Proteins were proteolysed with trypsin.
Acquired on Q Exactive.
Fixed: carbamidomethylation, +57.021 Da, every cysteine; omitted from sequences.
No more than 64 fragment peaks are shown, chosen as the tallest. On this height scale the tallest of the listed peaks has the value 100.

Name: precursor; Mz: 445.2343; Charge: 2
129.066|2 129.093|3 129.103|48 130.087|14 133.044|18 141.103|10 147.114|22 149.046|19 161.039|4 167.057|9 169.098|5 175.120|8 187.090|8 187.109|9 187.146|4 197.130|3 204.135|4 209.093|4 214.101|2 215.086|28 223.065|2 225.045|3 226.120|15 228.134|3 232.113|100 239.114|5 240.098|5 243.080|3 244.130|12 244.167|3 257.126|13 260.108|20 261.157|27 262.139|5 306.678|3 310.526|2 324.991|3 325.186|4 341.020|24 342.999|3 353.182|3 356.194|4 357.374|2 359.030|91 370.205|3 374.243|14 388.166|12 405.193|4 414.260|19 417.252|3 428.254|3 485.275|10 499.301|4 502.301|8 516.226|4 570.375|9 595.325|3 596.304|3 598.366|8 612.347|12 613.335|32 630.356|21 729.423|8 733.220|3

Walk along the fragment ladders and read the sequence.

For precursor m/z 445.2343 and charge 2+: neutral mass 888.454 Da.

y series, read from the C-terminus, beginning at water plus a proton (19.018):
y1 147.114: +128.096 = K
y2 261.157: +114.043 = N
y3 374.243: +113.086 = L/I
y4 502.301: +128.058 = Q
y5 630.356: +128.055 = Q
y6 729.423: +99.067 = V
Last y ion to whole peptide (MH+): 160.04 = C(+57.02)

b series (read from the N-terminus; start 1.007, a proton):
b2 260.108: +259.101 = a gap consistent with C(+57.02) + V, or M + Q
b3 388.166: +128.058 = Q
b4 516.226: +128.060 = Q
MH+ - H2O - last b ion: 355.22 = a stretch of undetermined residues

The matching sequence is CVQQINK, which has a calculated mass of 888.449 Da. Telling L from I takes more than these masses.

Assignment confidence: very strong, 99%
Marked peaks:
147.114: y1
261.157: y2
374.243: y3
502.301: y4
630.356: y5
729.423: y6
260.108: b2
388.166: b3
516.226: b4
129.103: y1-18
130.087: y1-17
244.130: y2-17
485.275: y4-17
613.335: y5-17
133.044: a1
232.113: a2
228.134: int. VQ
257.126: int. QQ
356.194: int. VQQ